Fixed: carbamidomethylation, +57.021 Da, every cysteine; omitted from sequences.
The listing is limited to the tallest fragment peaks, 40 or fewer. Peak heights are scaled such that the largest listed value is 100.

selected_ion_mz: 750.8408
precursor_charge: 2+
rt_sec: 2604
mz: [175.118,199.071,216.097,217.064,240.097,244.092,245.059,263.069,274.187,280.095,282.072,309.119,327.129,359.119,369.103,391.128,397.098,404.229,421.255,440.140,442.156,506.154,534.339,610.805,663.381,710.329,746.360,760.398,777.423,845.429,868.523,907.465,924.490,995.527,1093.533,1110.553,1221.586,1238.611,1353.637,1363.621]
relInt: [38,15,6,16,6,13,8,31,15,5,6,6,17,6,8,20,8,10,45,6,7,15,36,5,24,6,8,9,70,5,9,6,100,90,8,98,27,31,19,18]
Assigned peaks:
y(1) 175.118
b(2)-CH4SO 199.071
int. DQ-CO 216.097
int. DQ 244.092
b(2)-H2O 245.059
b(2) 263.069
y(2) 274.187
b(3)-CH4SO 327.129
int. DQD 359.119
b(3) 391.128
y(3)-NH3 404.229
y(3) 421.255
b(4)-CH4SO 442.156
b(4) 506.154
y(4) 534.339
y(10)-H2O²⁺ 610.805
y(5) 663.381
y(6)-NH3 760.398
y(6) 777.423
y(7)-NH3 907.465
y(7) 924.490
y(8) 995.527
y(9)-NH3 1093.533
y(9) 1110.553
y(10)-NH3 1221.586
y(10) 1238.611
y(11) 1353.637
Suggested sequence: M(ox)DQDAFNEIFVR, confident
Molecular formula: C65H97N17O22S
Theoretical neutral mass: 1499.6715 Da
Precursor error: -3.0 ppm
Share of listed intensity explained: 88%
Cleavages seen: 11 of 11
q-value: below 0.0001
Protein: Transporter, hydrophobe/amphiphile efflux-1 (HAE1) family (Fjoh_3227, A5FEW6)
Taxon: Flavobacterium johnsoniae
Order not fixed by the main ion series: none

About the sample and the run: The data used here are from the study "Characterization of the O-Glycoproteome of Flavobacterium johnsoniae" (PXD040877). Taxonomy: Flavobacterium johnsoniae UW101. Sample conditions: strain: UW101; extract: SDS-PAGE gel bands, trypsin digest. Protease used: trypsin. Data acquired on Orbitrap Fusion Lumos.